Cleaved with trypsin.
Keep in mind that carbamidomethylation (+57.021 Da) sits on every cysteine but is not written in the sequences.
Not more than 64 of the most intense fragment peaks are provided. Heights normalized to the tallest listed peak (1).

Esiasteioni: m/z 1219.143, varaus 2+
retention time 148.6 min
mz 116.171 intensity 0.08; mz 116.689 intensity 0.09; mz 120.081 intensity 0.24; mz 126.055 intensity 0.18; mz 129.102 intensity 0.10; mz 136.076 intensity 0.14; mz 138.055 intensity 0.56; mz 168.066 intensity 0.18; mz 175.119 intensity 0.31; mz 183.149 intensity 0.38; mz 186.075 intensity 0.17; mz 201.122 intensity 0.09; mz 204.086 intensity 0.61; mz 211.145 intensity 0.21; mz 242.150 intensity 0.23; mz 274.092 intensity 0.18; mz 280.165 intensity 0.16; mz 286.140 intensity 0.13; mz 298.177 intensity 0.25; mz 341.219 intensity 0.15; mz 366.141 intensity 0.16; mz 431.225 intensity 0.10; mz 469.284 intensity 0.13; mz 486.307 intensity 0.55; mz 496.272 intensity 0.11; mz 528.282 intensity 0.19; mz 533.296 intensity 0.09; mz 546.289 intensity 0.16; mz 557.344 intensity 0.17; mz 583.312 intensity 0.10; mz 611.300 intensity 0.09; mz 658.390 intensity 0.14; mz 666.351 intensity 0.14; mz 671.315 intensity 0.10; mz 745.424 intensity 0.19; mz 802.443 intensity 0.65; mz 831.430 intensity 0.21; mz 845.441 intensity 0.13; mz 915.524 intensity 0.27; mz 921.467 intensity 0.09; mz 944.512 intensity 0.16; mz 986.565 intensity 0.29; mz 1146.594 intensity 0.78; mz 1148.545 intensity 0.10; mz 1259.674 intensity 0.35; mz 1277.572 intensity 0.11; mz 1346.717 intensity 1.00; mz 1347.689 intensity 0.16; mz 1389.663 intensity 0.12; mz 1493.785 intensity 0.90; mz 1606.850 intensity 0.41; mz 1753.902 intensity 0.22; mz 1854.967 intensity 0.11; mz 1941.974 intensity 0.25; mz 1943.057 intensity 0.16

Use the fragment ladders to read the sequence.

Precursor: m/z 1219.143; charge: 2+; neutral mass: 2436.271 Da.

y ladder from the C-terminus, baseline water + proton = 19.018:
y1 175.119: +156.101 = R
y ion 486.307: +311.188 = an unassigned stretch
y ion 557.344: +71.037 = A
y ion 658.390: +101.046 = T
y ion 745.424: +87.034 = S
y ion 802.443: +57.019 = G
y ion 915.524: +113.081 = L/I
y ion 986.565: +71.041 = A
y ion 1146.594: +160.029 = C(+57.02)
y ion 1259.674: +113.080 = L/I
y ion 1346.717: +87.043 = S
y ion 1493.785: +147.068 = F
y ion 1606.850: +113.065 = L/I
y ion 1753.902: +147.052 = F
y ion 1854.967: +101.065 = T
What remains between the final y ion and the whole peptide (MH+)? 582.31 = an unassigned stretch

The b series is read from the N-terminus and starts from a proton (1.007):
b ion 286.140: +285.133 = a gap that fits E + R, or V + W (order open)
b ion 496.272: +210.132 = a gap that fits L/I + P (order open)
b ion 583.312: +87.040 = S
b ion 831.430: +248.118 = a gap that fits F + T (order open)
b ion 944.512: +113.082 = L/I

Putting the steps together: [gap 285.133][gap 210.132]STFLFSLCALGSTA[gap 311.188]R. This is not a full sequence. L = Leu or Ile.

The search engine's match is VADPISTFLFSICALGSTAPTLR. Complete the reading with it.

VAD weighs 285.132, for the gap of 285.133.
PI weighs 210.137, for the gap of 210.132.
PTL weighs 311.185, for the gap of 311.188.
The peptide's calculated mass is 2436.272 Da.

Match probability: 99%
Peak annotations:
| m/z | ion |
|---|---|
| 1346.717 | y13 |
| 1493.785 | y14 |
| 1146.594 | y11 |
| 802.443 | y8 |
| 486.307 | y4 |
| 1606.850 | y15 |
| 183.149 | internal PI-CO |
| 1259.674 | y12 |
| 175.119 | y1 |
| 986.565 | y10 |
| 915.524 | y9 |
| 1941.974 | y18 |
| 298.177 | internal PIS |
| 120.081 | imm. F |
| 242.150 | internal ALG |
| 1753.902 | y16 |
| 831.430 | b8 |
| 211.145 | internal PI |
| 745.424 | y7 |
| 557.344 | y5 |
| 944.512 | b9 |
| 546.289 | internal PISTF |
| 280.165 | internal PIS-H2O |
| 658.390 | y6 |
| 666.351 | b7-H2O |
| 469.284 | y4-NH3 |
| 286.140 | b3 |
| 1854.967 | y17 |
| 496.272 | b5 |
| 583.312 | b6 |
| 201.122 | internal IS |